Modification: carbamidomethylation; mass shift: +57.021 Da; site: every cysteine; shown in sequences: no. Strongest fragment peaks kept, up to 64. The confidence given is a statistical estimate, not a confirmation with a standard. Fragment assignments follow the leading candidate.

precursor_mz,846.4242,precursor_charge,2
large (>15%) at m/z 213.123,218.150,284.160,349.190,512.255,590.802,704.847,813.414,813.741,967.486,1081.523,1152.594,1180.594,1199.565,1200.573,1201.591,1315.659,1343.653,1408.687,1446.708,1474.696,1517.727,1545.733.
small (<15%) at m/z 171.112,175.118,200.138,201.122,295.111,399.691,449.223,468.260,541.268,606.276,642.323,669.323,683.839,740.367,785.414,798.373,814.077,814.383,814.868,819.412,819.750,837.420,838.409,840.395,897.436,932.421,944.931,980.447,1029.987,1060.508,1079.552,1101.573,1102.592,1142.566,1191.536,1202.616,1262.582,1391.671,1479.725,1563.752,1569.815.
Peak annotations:
  218.15 y2
  349.19 y3
  512.26 y4
  1408.69 y12
  704.85 y12^2
  1479.73 y13
  740.37 y13^2
  213.12 b2
  284.16 b3
  967.49 b9
  1081.52 b10
  541.27 b10^2
  1180.59 b11
  590.80 b11^2
  1343.65 b12
  1474.70 b13
  1545.73 b14
  200.14 y2-18
  201.12 y2-17
  1391.67 y12-17
  1152.59 a11
  1315.66 a12
  1446.71 a13
  837.42 precursor-18^2
  171.11 internal-VA
  295.11 internal-YM
Call: (+42.01)-AVAPTAREENVYMAK 0.99
Molecular formula: C73H118N20O24S
Calculated mass: 1690.8349 Da
Precursor mass error: -0.6 ppm
Explained intensity: 69%
Measured neutral mass: 1690.834 Da

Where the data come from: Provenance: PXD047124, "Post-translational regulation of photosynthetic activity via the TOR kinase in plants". Organism(s): Nicotiana benthamiana. Recorded for this sample: material: leaf; treatment: vehicle (DMSO). Proteins were cut into peptides with trypsin. MS instrument: Q Exactive | fragmentation: HCD.